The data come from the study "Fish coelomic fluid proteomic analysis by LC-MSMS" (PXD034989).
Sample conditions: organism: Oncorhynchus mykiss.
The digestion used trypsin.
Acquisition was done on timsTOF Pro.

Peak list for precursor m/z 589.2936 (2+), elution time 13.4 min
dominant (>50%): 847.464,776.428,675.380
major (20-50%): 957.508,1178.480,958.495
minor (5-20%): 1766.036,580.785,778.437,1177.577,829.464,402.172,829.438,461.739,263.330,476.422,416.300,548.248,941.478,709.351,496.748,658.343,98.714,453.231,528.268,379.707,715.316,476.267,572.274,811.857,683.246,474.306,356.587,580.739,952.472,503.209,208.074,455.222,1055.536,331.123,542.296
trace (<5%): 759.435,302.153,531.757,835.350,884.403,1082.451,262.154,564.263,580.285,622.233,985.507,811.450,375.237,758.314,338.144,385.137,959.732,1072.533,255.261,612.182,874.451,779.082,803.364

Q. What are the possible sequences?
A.
1) DSQATSNVISR, probability 0.99

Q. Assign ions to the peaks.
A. y2 = 262.154, y3 = 375.237, y4 = 474.306, y6 = 675.380, y7 = 776.428, y8 = 847.464, b3 = 331.123, b5 = 503.209, b8 = 803.364, y6-17 = 658.343, y7-18(2+) = 379.707, y8-18 = 829.464, y9-18 = 957.508, y9-17 = 958.495, b4-17 = 385.137, prec-18(2+) = 580.285, prec-17(2+) = 580.785, prec = 1177.577

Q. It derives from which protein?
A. Phosvitin (A0A8K9UXD9, Oncorhynchus mykiss), residues 1136 to 1146 (shared; other genes: 7).

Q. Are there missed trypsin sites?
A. The peptide contains none.

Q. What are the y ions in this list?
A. y2, y3, y4, y6, y7 and y8.

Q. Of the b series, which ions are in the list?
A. b3, b5 and b8.